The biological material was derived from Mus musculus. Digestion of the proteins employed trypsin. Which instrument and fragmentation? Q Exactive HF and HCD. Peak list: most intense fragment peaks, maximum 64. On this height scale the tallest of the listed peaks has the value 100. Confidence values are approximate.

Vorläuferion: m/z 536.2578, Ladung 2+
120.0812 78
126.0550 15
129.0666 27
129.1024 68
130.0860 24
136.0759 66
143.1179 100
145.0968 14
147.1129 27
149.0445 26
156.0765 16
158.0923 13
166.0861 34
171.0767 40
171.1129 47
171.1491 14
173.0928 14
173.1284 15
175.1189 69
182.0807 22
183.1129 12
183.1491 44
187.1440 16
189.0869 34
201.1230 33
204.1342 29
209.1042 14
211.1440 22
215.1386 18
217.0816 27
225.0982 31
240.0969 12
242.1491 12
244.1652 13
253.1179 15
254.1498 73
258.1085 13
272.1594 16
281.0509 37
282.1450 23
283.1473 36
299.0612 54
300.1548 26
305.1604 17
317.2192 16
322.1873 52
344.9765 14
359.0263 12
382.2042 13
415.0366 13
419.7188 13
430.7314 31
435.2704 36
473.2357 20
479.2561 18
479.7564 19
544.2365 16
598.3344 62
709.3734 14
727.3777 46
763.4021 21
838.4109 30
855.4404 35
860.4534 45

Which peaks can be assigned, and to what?
175.1189: y1 +R, 322.1873: y2 +F, 435.2704: y3 +L, 598.3344: y4 +Y, 727.3777: y5 +E, 855.4404: y6 +Q, 217.0816: b2 +TD, 158.0923: y1-NH3, 305.1604: y2-NH3, 709.3734: y5-H2O, 838.4109: y6-NH3, 189.0869: a2, 120.0812: immonium F, 136.0759: immonium Y

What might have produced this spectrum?
TDQEYLFR 99%